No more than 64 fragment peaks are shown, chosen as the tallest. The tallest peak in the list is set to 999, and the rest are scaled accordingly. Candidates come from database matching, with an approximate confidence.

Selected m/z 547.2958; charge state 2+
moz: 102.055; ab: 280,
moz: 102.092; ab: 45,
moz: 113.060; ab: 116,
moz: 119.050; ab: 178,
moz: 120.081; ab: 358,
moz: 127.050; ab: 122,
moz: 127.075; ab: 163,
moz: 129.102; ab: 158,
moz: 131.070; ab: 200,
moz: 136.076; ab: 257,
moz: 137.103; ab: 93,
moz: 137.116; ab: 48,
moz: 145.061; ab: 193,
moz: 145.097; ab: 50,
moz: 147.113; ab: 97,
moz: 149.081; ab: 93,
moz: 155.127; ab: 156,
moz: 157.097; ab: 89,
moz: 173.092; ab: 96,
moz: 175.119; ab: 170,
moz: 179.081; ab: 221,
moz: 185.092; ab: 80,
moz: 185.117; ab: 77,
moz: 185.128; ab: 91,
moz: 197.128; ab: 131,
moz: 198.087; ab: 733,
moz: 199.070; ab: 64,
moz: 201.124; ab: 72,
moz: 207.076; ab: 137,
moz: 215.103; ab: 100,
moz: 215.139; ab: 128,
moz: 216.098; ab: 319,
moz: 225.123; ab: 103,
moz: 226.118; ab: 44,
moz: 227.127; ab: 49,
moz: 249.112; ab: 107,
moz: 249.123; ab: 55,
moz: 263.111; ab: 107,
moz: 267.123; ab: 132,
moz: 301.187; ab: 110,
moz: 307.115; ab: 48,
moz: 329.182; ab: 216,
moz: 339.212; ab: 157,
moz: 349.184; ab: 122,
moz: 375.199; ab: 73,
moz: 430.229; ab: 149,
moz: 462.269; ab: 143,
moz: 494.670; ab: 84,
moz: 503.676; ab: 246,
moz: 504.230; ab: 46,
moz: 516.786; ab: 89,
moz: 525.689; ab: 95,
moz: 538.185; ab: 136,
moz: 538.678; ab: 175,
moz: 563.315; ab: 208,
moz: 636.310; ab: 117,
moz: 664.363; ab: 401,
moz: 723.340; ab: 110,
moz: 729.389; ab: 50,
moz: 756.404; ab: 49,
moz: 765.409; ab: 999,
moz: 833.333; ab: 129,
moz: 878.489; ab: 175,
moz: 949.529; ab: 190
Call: [Carbamyl]-TALTTTISSR
ID confidence: almost certain
Modifications: carbamylation on the N-terminus
Molecular formula: C44H80N14O18
Precursor error: -0.4 ppm
Explained intensity: 45%
Backbone bonds with an ion: 8 of 9
Protein match: Methylthioribose-1-phosphate isomerase (MRI1, Q9BV20)
Protein positions: 351-360
Order not shown by the fragments: none
Interpreted peaks:
moz: 102.055; ab: 280; label: unknown,
moz: 102.092; ab: 45; label: unknown,
moz: 113.060; ab: 116; label: unknown,
moz: 119.050; ab: 178; label: unknown,
moz: 120.081; ab: 358; label: unknown,
moz: 127.050; ab: 122; label: unknown,
moz: 127.075; ab: 163; label: unknown,
moz: 129.102; ab: 158; label: unknown,
moz: 131.070; ab: 200; label: unknown,
moz: 136.076; ab: 257; label: unknown,
moz: 137.103; ab: 93; label: unknown,
moz: 137.116; ab: 48; label: unknown,
moz: 145.061; ab: 193; label: b1,
moz: 145.097; ab: 50; label: unknown,
moz: 147.113; ab: 97; label: unknown,
moz: 149.081; ab: 93; label: unknown,
moz: 155.127; ab: 156; label: unknown,
moz: 157.097; ab: 89; label: unknown,
moz: 173.092; ab: 96; label: unknown,
moz: 175.119; ab: 170; label: y1,
moz: 179.081; ab: 221; label: unknown,
moz: 185.092; ab: 80; label: unknown,
moz: 185.117; ab: 77; label: unknown,
moz: 185.128; ab: 91; label: AL internal,
moz: 197.128; ab: 131; label: LT-18 internal,
moz: 198.087; ab: 733; label: b2-18,
moz: 199.070; ab: 64; label: unknown,
moz: 201.124; ab: 72; label: IS internal,
moz: 207.076; ab: 137; label: unknown,
moz: 215.103; ab: 100; label: unknown,
moz: 215.139; ab: 128; label: LT internal,
moz: 216.098; ab: 319; label: b2,
moz: 225.123; ab: 103; label: unknown,
moz: 226.118; ab: 44; label: unknown,
moz: 227.127; ab: 49; label: unknown,
moz: 249.112; ab: 107; label: unknown,
moz: 249.123; ab: 55; label: unknown,
moz: 263.111; ab: 107; label: unknown,
moz: 267.123; ab: 132; label: unknown,
moz: 301.187; ab: 110; label: a3,
moz: 307.115; ab: 48; label: unknown,
moz: 329.182; ab: 216; label: b3,
moz: 339.212; ab: 157; label: unknown,
moz: 349.184; ab: 122; label: y3,
moz: 375.199; ab: 73; label: unknown,
moz: 430.229; ab: 149; label: b4,
moz: 462.269; ab: 143; label: y4,
moz: 494.670; ab: 84; label: unknown,
moz: 503.676; ab: 246; label: unknown,
moz: 504.230; ab: 46; label: unknown,
moz: 516.786; ab: 89; label: unknown,
moz: 525.689; ab: 95; label: unknown,
moz: 538.185; ab: 136; label: unknown,
moz: 538.678; ab: 175; label: unknown,
moz: 563.315; ab: 208; label: y5,
moz: 636.310; ab: 117; label: unknown,
moz: 664.363; ab: 401; label: y6,
moz: 723.340; ab: 110; label: unknown,
moz: 729.389; ab: 50; label: unknown,
moz: 756.404; ab: 49; label: unknown,
moz: 765.409; ab: 999; label: y7,
moz: 833.333; ab: 129; label: unknown,
moz: 878.489; ab: 175; label: y8,
moz: 949.529; ab: 190; label: y9

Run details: Source organism: Homo sapiens. Sample details: material: cells; strain: 143B.TK- and its rho0 derivative (mixed); method: SILAC labelling, Q Exactive; silac mix: rho0 cells versus parental 143B.TK- cells. Digestion was done with trypsin. Fragmentation: HCD.